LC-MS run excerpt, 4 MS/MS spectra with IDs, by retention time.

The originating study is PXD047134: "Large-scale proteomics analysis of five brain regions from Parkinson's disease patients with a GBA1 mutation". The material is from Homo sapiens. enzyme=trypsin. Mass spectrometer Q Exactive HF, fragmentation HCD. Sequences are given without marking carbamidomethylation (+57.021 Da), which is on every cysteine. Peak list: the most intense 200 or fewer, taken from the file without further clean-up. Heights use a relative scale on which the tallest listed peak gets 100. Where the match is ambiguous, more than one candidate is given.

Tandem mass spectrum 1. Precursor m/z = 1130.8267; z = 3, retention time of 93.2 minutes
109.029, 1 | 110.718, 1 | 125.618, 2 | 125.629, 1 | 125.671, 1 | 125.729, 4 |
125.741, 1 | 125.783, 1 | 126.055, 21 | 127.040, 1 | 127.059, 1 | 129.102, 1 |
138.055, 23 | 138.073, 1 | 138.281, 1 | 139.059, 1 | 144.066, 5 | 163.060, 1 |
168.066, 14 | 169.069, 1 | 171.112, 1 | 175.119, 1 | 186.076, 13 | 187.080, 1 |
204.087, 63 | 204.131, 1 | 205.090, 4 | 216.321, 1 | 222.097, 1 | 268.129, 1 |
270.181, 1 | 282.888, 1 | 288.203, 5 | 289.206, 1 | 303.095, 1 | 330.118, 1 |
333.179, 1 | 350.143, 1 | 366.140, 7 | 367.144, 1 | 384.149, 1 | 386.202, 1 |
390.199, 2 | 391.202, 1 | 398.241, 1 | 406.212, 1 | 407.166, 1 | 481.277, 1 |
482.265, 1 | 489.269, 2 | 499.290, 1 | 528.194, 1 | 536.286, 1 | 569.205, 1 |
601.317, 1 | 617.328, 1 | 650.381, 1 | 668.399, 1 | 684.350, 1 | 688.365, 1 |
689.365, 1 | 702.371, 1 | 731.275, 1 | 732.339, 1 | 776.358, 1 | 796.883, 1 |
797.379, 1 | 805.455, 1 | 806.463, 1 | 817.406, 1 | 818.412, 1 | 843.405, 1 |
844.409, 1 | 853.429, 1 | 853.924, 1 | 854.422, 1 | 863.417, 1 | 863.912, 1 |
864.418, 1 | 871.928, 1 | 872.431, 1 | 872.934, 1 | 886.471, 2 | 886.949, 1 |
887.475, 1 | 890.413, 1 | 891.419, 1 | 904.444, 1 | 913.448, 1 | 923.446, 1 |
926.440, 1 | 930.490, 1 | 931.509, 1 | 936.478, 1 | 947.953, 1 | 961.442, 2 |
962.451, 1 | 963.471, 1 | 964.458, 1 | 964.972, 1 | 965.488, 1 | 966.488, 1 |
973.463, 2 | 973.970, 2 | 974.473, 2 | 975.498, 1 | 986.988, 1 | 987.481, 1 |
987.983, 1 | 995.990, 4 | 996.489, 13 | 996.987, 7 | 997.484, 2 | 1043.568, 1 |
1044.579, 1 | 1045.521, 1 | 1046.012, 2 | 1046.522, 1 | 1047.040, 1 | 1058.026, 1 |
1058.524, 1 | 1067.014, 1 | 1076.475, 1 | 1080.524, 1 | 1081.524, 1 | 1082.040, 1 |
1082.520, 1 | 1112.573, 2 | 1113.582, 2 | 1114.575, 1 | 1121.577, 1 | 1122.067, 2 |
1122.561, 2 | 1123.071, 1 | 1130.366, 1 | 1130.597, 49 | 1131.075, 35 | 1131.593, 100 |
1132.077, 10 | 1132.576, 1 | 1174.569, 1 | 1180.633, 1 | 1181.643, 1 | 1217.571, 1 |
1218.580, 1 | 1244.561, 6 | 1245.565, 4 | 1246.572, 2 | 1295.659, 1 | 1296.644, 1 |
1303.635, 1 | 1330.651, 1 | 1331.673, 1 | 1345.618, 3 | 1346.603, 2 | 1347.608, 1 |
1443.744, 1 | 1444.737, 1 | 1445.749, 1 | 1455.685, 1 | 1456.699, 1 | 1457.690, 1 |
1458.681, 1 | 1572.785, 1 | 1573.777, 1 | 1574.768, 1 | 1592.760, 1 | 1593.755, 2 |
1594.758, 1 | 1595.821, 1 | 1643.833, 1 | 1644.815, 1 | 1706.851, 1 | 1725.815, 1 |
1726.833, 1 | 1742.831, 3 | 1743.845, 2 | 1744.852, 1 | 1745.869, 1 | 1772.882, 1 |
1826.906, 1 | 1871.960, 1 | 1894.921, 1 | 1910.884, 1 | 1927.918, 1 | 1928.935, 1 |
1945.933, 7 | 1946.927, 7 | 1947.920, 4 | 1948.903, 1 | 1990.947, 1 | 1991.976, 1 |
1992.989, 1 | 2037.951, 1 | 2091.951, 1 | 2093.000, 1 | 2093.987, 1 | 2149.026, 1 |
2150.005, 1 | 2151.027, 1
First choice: IGN(+1647.61)ITPADAGTYYCVK
Estimated confidence: fairly confident
Monoisotopic mass: 3389.4478 Da
Share of listed intensity explained: 35%
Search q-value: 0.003
Protein match: Tyrosine-protein phosphatase non-receptor type substrate 1 (SIRPA, P78324)
Residues: 108-123
Protein's organism: Homo sapiens
Measured neutral mass: 3389.458 Da
Stretches of unproven order: I1-G2, N3-I4, P6-A7, G10-K16
Peaks accounted for: [(129.102, "y1-H2O"), (138.055, "HexNAc fragment"), (139.059, "HexNAc fragment iso1"), (144.066, "HexNAc fragment"), (168.066, "HexNAc-2H2O"), (169.069, "HexNAc-2H2O iso1"), (171.112, "b2"), (186.076, "HexNAc-H2O"), (187.080, "HexNAc-H2O iso1"), (204.087, "HexNAc"), (205.090, "HexNAc iso1"), (366.140, "HexHexNAc"), (367.144, "HexHexNAc iso1"), (386.202, "internal-GNIT"), (398.241, "b4"), (482.265, "b5-NH3"), (499.290, "b5"), (528.194, "Hex2HexNAc"), (871.928, "Y0 2+"), (872.431, "Y0 2+ iso1"), (872.934, "Y0 2+ iso2"), (890.413, "y7"), (891.419, "y7 iso1"), (961.442, "y8"), (962.451, "y8 iso1"), (973.463, "Y1 2+"), (973.970, "Y1 2+ iso1"), (974.473, "Y1 2+ iso2"), (1076.475, "y9"), (1244.561, "y11"), (1245.565, "y11 iso1"), (1246.572, "y11 iso2"), (1345.618, "y12"), (1742.831, "Y0"), (1743.845, "Y0 iso1"), (1744.852, "Y0 iso2"), (1745.869, "Y0 iso3"), (1945.933, "Y1"), (1946.927, "Y1 iso1"), (1947.920, "Y1 iso2"), (2091.951, "Y1+Fuc")]

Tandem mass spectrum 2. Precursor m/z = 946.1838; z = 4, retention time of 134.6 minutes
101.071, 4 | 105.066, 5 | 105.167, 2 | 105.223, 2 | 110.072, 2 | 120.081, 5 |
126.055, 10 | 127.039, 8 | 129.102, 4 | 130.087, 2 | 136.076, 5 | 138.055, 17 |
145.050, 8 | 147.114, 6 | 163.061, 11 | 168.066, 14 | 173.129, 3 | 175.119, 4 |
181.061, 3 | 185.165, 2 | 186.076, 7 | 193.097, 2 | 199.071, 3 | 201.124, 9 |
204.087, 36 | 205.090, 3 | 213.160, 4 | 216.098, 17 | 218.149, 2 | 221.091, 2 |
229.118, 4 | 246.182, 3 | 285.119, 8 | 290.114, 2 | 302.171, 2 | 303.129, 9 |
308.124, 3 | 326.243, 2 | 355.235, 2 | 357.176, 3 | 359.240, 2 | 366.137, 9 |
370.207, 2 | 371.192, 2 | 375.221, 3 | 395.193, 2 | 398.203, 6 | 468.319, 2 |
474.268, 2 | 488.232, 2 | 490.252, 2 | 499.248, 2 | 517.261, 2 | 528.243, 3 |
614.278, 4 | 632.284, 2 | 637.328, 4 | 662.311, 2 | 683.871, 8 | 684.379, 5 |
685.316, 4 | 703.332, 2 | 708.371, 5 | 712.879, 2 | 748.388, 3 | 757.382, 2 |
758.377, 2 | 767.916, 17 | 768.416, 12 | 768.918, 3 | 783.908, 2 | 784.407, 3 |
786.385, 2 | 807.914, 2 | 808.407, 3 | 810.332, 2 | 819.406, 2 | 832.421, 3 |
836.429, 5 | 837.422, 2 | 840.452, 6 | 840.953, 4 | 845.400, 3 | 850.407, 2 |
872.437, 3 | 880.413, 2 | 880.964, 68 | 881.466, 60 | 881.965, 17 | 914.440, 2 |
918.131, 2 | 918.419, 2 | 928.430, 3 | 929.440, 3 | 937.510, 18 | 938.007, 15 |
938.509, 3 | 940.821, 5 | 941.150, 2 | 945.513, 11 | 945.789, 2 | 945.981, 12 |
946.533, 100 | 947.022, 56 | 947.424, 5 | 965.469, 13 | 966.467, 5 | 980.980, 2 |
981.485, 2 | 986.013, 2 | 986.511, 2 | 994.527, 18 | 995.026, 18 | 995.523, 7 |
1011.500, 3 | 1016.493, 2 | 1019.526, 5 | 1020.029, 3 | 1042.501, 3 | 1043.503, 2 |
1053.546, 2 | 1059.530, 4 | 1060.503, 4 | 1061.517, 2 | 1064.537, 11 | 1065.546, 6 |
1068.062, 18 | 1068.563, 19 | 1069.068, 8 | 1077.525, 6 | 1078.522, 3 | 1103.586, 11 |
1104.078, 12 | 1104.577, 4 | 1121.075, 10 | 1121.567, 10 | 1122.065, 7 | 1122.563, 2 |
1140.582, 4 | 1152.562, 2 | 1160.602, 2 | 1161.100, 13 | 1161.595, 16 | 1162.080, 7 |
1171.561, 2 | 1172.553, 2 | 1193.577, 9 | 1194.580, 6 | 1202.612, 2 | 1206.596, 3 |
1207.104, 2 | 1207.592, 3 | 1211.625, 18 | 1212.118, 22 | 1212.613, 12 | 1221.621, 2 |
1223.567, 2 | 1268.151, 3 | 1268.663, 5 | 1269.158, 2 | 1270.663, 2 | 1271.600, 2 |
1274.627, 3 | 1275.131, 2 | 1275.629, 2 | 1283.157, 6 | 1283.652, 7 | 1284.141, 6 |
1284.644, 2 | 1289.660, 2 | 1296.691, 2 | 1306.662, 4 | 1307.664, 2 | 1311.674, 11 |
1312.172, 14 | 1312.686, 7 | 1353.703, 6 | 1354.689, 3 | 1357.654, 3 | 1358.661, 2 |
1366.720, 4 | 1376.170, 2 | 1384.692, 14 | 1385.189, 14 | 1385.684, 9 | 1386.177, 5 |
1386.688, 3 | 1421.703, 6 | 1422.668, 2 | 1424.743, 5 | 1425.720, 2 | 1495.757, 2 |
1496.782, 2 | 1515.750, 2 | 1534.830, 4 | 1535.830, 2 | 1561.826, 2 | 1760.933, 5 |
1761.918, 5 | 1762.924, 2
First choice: DLQGNPIAN(+1216.42)ATISVEGIDHDVTSAK
Estimated confidence: fairly confident
Monoisotopic mass: 3780.6947 Da
Share of listed intensity explained: 16%
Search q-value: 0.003
Protein match: Carboxypeptidase E (CPE, P16870)
Residues: 382-406
Protein's organism: Homo sapiens
Measured neutral mass: 3780.706 Da
Stretches of unproven order: D1-L2, G4-N5, P6-I12, S13-V14, G16-S23
Peaks accounted for: [(101.071, "Q immonium"), (129.102, "y1-H2O"), (130.087, "y1-NH3"), (138.055, "HexNAc fragment"), (147.114, "y1"), (168.066, "HexNAc-2H2O"), (186.076, "HexNAc-H2O"), (201.124, "a2"), (204.087, "HexNAc"), (205.090, "HexNAc iso1"), (218.149, "y2"), (229.118, "b2"), (302.171, "internal-TIS"), (357.176, "b3"), (366.137, "HexHexNAc"), (370.207, "internal-IANA"), (528.243, "b5"), (1019.526, "y20 2+"), (1020.029, "y20 2+ iso1"), (1042.501, "y10"), (1043.503, "y10 iso1"), (1077.525, "b11-H2O"), (1078.522, "b11-H2O iso1"), (1171.561, "y11"), (1283.157, "Y0 2+"), (1283.652, "Y0 2+ iso1"), (1357.654, "y13"), (1358.661, "y13 iso1"), (1384.692, "Y1 2+"), (1385.189, "Y1 2+ iso1"), (1385.684, "Y1 2+ iso2"), (1386.177, "Y1 2+ iso3")]

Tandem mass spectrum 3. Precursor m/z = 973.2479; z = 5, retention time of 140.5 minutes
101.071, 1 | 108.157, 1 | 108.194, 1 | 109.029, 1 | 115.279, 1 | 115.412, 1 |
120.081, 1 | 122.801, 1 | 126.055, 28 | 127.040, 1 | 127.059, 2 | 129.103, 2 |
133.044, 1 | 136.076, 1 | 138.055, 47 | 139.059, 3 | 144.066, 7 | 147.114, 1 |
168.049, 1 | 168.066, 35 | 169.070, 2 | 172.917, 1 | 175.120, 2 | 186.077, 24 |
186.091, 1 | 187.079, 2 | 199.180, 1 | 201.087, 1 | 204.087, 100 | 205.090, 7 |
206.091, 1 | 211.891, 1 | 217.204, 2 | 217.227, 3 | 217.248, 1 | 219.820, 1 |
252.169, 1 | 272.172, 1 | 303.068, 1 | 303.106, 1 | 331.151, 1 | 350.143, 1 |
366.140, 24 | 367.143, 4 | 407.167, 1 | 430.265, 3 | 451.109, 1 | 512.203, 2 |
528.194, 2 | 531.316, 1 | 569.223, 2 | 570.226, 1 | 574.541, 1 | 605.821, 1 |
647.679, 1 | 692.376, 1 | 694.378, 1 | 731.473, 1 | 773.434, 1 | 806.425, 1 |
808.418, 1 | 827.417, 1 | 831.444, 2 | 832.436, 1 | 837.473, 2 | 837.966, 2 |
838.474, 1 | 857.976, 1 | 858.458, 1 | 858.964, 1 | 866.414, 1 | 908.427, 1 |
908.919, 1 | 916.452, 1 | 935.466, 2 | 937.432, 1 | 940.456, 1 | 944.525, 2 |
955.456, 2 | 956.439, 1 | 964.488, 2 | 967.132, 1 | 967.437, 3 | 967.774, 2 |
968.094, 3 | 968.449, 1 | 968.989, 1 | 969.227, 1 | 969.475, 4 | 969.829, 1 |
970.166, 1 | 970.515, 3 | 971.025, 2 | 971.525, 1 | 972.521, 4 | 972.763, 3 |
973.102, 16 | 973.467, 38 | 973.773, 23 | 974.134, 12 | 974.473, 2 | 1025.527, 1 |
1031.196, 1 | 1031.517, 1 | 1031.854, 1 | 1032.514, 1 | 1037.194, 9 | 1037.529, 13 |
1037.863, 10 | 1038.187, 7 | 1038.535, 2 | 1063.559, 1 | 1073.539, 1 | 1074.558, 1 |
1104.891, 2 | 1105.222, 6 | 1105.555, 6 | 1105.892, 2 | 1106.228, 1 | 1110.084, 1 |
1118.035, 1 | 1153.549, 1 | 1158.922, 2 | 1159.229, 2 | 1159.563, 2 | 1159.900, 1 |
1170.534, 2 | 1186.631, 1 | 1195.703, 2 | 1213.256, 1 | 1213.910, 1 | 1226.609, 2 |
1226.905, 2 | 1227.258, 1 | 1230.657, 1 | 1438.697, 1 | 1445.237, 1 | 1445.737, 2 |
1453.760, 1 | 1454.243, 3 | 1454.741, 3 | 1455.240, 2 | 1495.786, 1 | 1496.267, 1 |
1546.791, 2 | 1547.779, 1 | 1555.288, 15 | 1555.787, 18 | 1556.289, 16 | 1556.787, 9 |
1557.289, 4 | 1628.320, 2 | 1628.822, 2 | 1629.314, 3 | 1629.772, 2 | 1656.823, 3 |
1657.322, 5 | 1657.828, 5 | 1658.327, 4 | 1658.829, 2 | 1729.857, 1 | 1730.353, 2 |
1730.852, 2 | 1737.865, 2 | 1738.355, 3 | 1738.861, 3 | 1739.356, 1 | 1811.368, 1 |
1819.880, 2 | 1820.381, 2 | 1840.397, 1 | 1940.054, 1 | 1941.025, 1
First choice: VDHESLNATPQVAMQVLEIHYTPSVK plus an N-glycan near 1956 Da; its composition is open
Estimated confidence: fairly confident
Measured neutral mass: 4861.203 Da
Peaks accounted for: [(101.071, "Q immonium"), (129.103, "y1-H2O"), (136.076, "Y immonium"), (138.055, "HexNAc fragment"), (139.059, "HexNAc fragment iso1"), (144.066, "HexNAc fragment"), (147.114, "y1"), (168.066, "HexNAc-2H2O"), (169.070, "HexNAc-2H2O iso1"), (186.077, "HexNAc-H2O"), (187.079, "HexNAc-H2O iso1"), (204.087, "HexNAc"), (205.090, "HexNAc iso1"), (366.140, "HexHexNAc"), (367.143, "HexHexNAc iso1"), (430.265, "y4"), (512.203, "HexHexNAcFuc"), (528.194, "Hex2HexNAc"), (531.316, "y5"), (694.378, "y6"), (831.444, "y7"), (857.976, "y15 2+"), (944.525, "y8"), (967.437, "b9"), (970.515, "y17 2+"), (971.025, "y17 2+ iso1"), (971.525, "y17 2+ iso2"), (1037.194, "Y1 3+"), (1037.529, "Y1 3+ iso1"), (1037.863, "Y1 3+ iso2"), (1104.891, "Y2 3+"), (1105.222, "Y2 3+ iso1"), (1105.555, "Y2 3+ iso2"), (1105.892, "Y2 3+ iso3"), (1153.549, "Y2+Fuc 3+"), (1158.922, "Y3 3+"), (1186.631, "y10"), (1453.760, "Y0 2+"), (1555.288, "Y1 2+"), (1555.787, "Y1 2+ iso1"), (1556.289, "Y1 2+ iso2"), (1556.787, "Y1 2+ iso3"), (1628.320, "Y1+Fuc 2+"), (1628.822, "Y1+Fuc 2+ iso1"), (1629.314, "Y1+Fuc 2+ iso2"), (1656.823, "Y2 2+"), (1657.322, "Y2 2+ iso1"), (1657.828, "Y2 2+ iso2"), (1658.327, "Y2 2+ iso3"), (1729.857, "Y2+Fuc 2+"), (1730.353, "Y2+Fuc 2+ iso1"), (1730.852, "Y2+Fuc 2+ iso2"), (1737.865, "Y3 2+"), (1738.355, "Y3 2+ iso1"), (1738.861, "Y3 2+ iso2"), (1739.356, "Y3 2+ iso3"), (1940.054, "y17")]

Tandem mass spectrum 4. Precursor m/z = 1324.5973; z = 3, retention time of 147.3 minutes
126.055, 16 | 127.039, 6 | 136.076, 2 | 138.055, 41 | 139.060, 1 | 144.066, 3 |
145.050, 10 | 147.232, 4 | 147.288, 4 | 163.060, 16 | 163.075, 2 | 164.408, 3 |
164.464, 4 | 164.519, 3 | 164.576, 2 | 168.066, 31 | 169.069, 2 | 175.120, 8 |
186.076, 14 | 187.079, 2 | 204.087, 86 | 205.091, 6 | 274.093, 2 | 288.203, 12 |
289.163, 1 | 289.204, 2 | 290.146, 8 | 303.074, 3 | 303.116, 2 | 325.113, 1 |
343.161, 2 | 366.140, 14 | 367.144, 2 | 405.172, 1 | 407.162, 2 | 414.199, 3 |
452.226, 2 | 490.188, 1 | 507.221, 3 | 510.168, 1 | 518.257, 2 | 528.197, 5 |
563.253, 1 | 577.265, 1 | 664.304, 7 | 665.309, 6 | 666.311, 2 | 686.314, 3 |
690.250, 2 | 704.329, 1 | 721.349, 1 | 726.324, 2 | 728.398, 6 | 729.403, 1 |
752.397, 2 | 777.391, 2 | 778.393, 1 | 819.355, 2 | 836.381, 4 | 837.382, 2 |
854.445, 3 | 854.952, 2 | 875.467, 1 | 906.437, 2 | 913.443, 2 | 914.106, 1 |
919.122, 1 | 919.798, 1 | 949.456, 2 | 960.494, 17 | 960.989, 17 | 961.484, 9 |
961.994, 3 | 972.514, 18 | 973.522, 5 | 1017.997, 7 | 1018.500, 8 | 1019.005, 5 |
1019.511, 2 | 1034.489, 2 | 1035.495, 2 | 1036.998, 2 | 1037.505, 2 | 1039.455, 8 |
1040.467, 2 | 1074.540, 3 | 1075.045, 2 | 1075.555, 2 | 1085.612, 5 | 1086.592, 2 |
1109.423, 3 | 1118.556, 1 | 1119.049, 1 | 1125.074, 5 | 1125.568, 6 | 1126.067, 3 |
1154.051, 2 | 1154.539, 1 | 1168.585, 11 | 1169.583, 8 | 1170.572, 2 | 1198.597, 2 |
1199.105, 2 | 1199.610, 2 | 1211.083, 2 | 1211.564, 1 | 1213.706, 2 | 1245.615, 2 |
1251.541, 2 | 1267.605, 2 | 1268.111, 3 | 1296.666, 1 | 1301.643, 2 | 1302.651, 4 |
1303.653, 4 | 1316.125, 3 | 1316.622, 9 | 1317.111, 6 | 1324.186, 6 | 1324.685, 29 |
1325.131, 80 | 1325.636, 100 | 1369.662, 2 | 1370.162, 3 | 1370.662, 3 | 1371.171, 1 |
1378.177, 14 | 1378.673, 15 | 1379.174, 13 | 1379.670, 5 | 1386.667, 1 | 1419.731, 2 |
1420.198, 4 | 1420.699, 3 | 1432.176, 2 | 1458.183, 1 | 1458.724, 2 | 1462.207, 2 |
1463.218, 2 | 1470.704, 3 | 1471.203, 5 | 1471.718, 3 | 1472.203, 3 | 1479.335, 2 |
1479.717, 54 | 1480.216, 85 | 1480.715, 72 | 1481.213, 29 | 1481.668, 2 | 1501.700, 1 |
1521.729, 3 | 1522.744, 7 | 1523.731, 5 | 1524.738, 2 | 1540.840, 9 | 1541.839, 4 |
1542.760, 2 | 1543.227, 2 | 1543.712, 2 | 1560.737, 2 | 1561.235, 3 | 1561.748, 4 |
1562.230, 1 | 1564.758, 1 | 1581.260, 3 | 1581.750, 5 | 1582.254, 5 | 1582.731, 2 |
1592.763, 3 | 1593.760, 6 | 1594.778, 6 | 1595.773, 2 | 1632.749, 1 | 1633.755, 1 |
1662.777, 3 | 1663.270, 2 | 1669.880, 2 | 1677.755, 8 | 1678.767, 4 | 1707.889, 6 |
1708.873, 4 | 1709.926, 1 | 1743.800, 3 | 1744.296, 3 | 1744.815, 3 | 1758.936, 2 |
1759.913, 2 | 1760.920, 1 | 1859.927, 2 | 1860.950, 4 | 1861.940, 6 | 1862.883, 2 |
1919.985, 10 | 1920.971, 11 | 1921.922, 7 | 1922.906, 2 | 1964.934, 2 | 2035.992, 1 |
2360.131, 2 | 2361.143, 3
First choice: TSGN(+1216.42)FTIDPDGSGPLKPFVVYCDIR
Estimated confidence: fairly confident
Monoisotopic mass: 3970.7552 Da
Share of listed intensity explained: 50%
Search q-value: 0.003
Protein match: Contactin-associated protein 1 (CNTNAP1, P78357)
Residues: 594-618
Protein's organism: Homo sapiens
Measured neutral mass: 3970.770 Da
Stretches of unproven order: T1-F5, P9-D10, G11-K16, P17-V20, Y21-D23
Peaks accounted for: [(136.076, "Y immonium"), (138.055, "HexNAc fragment"), (139.060, "HexNAc fragment iso1"), (144.066, "HexNAc fragment"), (168.066, "HexNAc-2H2O"), (169.069, "HexNAc-2H2O iso1"), (175.120, "y1"), (186.076, "HexNAc-H2O"), (187.079, "HexNAc-H2O iso1"), (204.087, "HexNAc"), (205.091, "HexNAc iso1"), (288.203, "y2"), (289.204, "y2 iso1"), (366.140, "HexHexNAc"), (367.144, "HexHexNAc iso1"), (507.221, "b5"), (528.197, "Hex2HexNAc"), (726.324, "y5"), (819.355, "b8-NH3"), (836.381, "b8"), (837.382, "b8 iso1"), (854.445, "y15 2+"), (854.952, "y15 2+ iso1"), (960.494, "y17 2+"), (960.989, "y17 2+ iso1"), (961.484, "y17 2+ iso2"), (961.994, "y17 2+ iso3"), (1017.997, "y18 2+"), (1018.500, "y18 2+ iso1"), (1019.005, "y18 2+ iso2"), (1019.511, "y18 2+ iso3"), (1074.540, "y19 2+"), (1075.045, "y19 2+ iso1"), (1075.555, "y19 2+ iso2"), (1125.074, "y20 2+"), (1125.568, "y20 2+ iso1"), (1126.067, "y20 2+ iso2"), (1168.585, "y9"), (1169.583, "y9 iso1"), (1378.177, "Y0 2+"), (1378.673, "Y0 2+ iso1"), (1379.174, "Y0 2+ iso2"), (1379.670, "Y0 2+ iso3"), (1479.717, "Y1 2+"), (1480.216, "Y1 2+ iso1"), (1480.715, "Y1 2+ iso2"), (1481.213, "Y1 2+ iso3"), (1581.260, "Y2 2+"), (1581.750, "Y2 2+ iso1"), (1582.254, "Y2 2+ iso2"), (1707.889, "y15"), (1919.985, "y17")]